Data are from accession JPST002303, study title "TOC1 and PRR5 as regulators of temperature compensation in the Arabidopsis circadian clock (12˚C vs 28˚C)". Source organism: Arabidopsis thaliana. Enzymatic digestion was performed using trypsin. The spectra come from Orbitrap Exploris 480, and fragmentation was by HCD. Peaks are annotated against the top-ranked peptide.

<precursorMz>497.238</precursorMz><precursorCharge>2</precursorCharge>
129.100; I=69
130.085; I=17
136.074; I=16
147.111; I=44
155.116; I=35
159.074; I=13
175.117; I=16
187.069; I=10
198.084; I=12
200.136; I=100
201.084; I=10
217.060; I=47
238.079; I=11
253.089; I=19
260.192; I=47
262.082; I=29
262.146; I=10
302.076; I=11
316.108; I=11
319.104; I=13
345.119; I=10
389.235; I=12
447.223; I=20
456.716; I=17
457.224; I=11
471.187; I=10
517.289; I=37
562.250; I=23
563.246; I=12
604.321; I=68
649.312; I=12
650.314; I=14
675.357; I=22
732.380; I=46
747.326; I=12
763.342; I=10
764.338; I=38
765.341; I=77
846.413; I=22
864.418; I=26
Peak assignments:
ion	m/z
y1 +K	147.111
y2 +L	260.192
y3 +E	389.235
y5 +GA	517.289
y6 +S	604.321
y7 +A	675.357
y8 +G	732.380
y9 +N	846.413
b2 +M(+15.99)N	262.082
b3 +G	319.104
y1-H2O	129.100
y1-NH3	130.085
b2-CH4SO	198.084
b3-NH3	302.076
Interpretation: M(+15.99)NGASGAELK 99%
Modifications: oxidation on M1
Formula: C39H68N12O16S
Monoisotopic mass: 992.4597 Da
Explained intensity: 43%
Neutral mass: 992.461 Da
Residues whose order the peaks leave open: G6-A7